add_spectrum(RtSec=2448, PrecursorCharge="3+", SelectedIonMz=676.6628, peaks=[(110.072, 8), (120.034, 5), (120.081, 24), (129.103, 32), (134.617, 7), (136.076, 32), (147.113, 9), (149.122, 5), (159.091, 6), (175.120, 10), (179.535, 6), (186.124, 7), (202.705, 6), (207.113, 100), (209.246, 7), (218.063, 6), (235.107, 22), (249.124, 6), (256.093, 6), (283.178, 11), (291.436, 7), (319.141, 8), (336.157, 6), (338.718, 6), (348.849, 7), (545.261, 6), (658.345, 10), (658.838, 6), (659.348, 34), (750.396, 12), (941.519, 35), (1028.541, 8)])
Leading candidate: SFTETM(ox)SSLSPGKPWQTK
Reliability: high
Next best: none in contention
Mods: oxidation on M6 | Calculated mass: 2026.9670 Da | Precursor error: -0.2 ppm | Share of listed intensity explained: 69% | Bond coverage: 7 of 17 | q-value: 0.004 | Organism: Homo sapiens | Order taken from the database: S1-F2, E4-M6, S7-L9, P11-K13, P14-T17
Assignments: 147.113 -> y(1), 659.348 -> y(5), 941.519 -> y(8), 1028.541 -> y(9), 658.345 -> y(12)^2, 235.107 -> b(2), 336.157 -> b(3), 129.103 -> y(1)-H2O, 545.261 -> y(4)-NH3, 207.113 -> a(2), 186.124 -> internal-GK, 249.124 -> internal-FT, 283.178 -> internal-PGK, 120.081 -> imm(F), 159.091 -> imm(W)

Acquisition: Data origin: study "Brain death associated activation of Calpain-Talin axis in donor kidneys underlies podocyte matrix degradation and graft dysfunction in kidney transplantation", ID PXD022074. Organism of origin: Homo sapiens. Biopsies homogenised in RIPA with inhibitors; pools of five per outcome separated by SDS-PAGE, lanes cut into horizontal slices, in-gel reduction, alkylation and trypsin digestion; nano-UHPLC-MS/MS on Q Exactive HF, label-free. Conditions of this sample: run type: fraction series; material: kidney cortex biopsy, pooled; fraction: gel slice 16. Proteolysis: trypsin. Instrument of acquisition: Q Exactive HF.